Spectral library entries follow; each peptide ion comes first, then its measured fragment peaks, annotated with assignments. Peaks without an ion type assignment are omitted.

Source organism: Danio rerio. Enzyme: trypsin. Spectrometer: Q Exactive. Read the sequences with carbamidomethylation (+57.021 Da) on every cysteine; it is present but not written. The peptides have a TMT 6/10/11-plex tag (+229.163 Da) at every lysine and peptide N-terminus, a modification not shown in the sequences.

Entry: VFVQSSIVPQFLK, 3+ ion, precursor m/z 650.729
120.081	172	immonium F
226.119	750	internal PQ
230.170	999	intact tag
376.276	899	y1
476.306	839	b2
489.360	598	y2
575.377	989	b3
636.428	642	y3
703.434	347	b4
790.463	533	b5
859.485	633	b6-H2O
861.539	729	y5
877.495	206	b6
Est. probability: 99%

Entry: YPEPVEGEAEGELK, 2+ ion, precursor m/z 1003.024
199.107	39	internal PE-CO
227.103	41	internal PE
230.170	999	intact tag
326.172	121	internal EPV
365.238	436	a1
376.277	229	y1
393.234	672	b1
489.361	164	y2
591.334	171	a3
619.330	207	b3
675.427	255	y4
804.465	65	y5
875.502	145	y6
1061.565	131	y8
1190.616	73	y9
1386.734	291	y11
1612.822	184	y13
Est. probability: 99%